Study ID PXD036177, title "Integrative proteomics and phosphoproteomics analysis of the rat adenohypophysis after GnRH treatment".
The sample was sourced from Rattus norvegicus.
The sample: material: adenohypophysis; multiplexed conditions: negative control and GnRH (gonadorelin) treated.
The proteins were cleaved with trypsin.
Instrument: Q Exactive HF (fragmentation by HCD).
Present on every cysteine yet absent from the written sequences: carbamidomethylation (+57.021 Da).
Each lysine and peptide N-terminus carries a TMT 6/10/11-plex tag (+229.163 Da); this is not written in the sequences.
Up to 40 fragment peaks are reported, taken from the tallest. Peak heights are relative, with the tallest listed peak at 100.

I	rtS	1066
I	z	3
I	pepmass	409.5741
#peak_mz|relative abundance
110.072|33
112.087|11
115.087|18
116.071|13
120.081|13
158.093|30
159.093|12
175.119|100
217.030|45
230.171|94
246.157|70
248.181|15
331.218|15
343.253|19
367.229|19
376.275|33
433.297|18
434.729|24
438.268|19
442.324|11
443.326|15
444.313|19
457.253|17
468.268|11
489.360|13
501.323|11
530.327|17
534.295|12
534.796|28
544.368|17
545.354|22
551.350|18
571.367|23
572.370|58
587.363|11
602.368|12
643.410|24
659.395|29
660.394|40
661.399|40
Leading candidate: TITPQNAPR (0.70)
Ion assignments: 112.087 R-NH3 immonium, 158.093 y1-NH3+, 175.119 y1+, 230.171 tag ion, 331.218 b1+, 457.253 y4+, 545.354 b3+